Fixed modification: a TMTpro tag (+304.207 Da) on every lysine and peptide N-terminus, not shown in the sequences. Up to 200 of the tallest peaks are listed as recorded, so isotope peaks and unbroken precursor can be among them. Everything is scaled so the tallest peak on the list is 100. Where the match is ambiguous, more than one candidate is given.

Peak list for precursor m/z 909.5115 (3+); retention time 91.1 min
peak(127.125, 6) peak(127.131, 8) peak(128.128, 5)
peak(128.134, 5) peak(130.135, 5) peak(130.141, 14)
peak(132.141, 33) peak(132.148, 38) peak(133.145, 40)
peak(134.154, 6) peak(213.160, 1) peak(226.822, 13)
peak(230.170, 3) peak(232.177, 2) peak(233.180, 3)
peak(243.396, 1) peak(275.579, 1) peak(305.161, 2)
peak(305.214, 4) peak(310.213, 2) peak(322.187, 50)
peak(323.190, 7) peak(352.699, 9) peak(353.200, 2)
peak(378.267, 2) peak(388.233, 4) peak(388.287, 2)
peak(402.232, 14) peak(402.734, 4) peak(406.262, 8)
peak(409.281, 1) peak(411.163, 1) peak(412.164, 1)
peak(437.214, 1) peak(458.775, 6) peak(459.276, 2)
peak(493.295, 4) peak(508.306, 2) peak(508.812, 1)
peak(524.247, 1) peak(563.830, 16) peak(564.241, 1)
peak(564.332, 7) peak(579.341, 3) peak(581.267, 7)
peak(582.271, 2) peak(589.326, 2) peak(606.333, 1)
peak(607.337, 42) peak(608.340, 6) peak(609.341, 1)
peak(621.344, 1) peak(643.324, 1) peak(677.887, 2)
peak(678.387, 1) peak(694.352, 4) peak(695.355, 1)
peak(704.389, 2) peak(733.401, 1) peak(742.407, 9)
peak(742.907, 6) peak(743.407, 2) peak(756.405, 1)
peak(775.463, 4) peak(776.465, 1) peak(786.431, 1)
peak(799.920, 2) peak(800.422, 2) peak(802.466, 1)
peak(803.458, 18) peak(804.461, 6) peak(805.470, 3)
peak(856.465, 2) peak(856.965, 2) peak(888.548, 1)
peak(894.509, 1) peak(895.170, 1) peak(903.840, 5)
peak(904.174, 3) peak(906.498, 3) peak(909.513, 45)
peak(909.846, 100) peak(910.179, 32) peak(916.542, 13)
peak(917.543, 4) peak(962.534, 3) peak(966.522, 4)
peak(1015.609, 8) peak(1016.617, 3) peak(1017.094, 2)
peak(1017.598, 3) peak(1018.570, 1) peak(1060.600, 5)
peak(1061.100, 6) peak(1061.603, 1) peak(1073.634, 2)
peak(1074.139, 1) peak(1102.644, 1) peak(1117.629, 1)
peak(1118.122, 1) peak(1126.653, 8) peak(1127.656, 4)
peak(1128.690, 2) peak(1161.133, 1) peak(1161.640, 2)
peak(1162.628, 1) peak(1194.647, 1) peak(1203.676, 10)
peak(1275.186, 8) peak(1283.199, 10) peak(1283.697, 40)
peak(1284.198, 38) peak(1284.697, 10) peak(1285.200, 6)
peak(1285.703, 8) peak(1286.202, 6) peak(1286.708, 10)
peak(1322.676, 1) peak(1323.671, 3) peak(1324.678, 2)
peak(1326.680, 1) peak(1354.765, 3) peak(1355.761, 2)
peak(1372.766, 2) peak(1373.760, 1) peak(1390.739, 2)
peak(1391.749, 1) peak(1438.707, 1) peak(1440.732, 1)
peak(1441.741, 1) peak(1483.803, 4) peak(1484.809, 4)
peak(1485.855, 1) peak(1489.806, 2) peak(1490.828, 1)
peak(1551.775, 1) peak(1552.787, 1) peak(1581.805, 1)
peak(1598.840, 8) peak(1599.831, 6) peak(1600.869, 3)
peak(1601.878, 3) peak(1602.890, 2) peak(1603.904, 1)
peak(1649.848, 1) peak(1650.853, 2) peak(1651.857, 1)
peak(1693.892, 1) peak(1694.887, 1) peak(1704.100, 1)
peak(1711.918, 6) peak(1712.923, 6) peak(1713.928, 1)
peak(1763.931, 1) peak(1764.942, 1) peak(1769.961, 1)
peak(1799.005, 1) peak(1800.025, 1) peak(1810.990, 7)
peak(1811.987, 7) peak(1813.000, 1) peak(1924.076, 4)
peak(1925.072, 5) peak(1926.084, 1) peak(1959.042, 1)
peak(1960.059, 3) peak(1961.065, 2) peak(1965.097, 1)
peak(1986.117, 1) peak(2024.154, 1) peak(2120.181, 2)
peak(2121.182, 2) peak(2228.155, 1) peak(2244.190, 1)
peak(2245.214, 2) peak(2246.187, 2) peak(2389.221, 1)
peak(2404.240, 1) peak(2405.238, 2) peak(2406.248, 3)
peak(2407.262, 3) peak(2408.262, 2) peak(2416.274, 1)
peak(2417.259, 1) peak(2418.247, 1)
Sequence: TSNPVIVLDEIDKLGSDFR
Chance of being right: 99%
PTMs: only the fixed ones
Theoretical neutral mass: 2725.5147 Da
Intensity explained: 72%
Bonds covered: 17 of 18
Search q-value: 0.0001
From protein: Lon protease 2 (lon2, Q6MGP8)
Species: Bdellovibrio bacteriovorus
Assigned peaks:
ion	m/z
reporter	127.125
reporter	127.131
reporter	128.128
reporter	128.134
reporter	130.135
reporter	130.141
reporter	132.141
reporter	132.148
reporter	133.145
reporter	134.154
internal VI	213.160
y2-NH3	305.161
whole tag	305.214
internal PVI	310.213
y2	322.187
y2 M+1	323.190
a1	378.267
b1	406.262
internal PVIV	409.281
y3	437.214
b2	493.295
y4	524.247
y7 2+	563.830
y5-NH3	564.241
y7 2+ M+1	564.332
a3	579.341
y5	581.267
y5 M+1	582.271
b3-H2O	589.326
b3	607.337
b3 M+1	608.340
b3 M+2	609.341
y8 2+	621.344
y9 2+	677.887
y9 2+ M+1	678.387
y6	694.352
y6 M+1	695.355
b4	704.389
y10-H2O 2+	733.401
y10 2+	742.407
y10 2+ M+1	742.907
y10 2+ M+2	743.407
a5	775.463
a5 M+1	776.465
b5-NH3	786.431
y11 2+	799.920
y11 2+ M+1	800.422
b5	803.458
b5 M+1	804.461
b5 M+2	805.470
y12 2+	856.465
y12 2+ M+1	856.965
a6	888.548
p-NH3 3+	903.840
p-NH3 3+ M+1	904.174
p 3+	909.513
p 3+ M+1	909.846
p 3+ M+2	910.179
b6	916.542
b6 M+1	917.543
y14 2+	962.534
b7	1015.609
b7 M+1	1016.617
b13 2+	1017.094
b13 2+ M+1	1017.598
y16 2+	1060.600
y16 2+ M+1	1061.100
y16 2+ M+2	1061.603
b14 2+	1073.634
b14 2+ M+1	1074.139
y17 2+	1117.629
y17 2+ M+1	1118.122
y7	1126.653
y7 M+1	1127.656
b8	1128.690
y18 2+	1161.133
y18 2+ M+1	1161.640
y9	1354.765
y9 M+1	1355.761
b10	1372.766
b10 M+1	1373.760
y10	1483.803
y10 M+1	1484.809
b11	1485.855
y11-NH3	1581.805
y11	1598.840
y11 M+1	1599.831
b12	1600.869
b12 M+1	1601.878
b12 M+2	1602.890
b12 M+3	1603.904
y12-H2O	1693.892
y12-H2O M+1	1694.887
y12	1711.918
y12 M+1	1712.923
y12 M+2	1713.928
y13	1810.990
y13 M+1	1811.987
y13 M+2	1813.000
y14	1924.076
y14 M+1	1925.072
y14 M+2	1926.084
y16	2120.181
y16 M+1	2121.182

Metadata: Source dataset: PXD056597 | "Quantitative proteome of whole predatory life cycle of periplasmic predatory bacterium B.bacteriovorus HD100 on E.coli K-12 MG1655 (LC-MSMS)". In terms of species, the sample is from Bdellovibrio bacteriovorus HD100. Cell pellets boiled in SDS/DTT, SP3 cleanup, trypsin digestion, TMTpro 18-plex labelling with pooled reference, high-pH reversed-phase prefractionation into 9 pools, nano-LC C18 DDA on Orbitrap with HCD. Experimental condition: strain: HD100 and K-12 MG1655; material: cell pellet; genotype: wild type; medium: Ca/HEPES buffer. The peptides result from digestion with trypsin. The instrument was Orbitrap Fusion Lumos.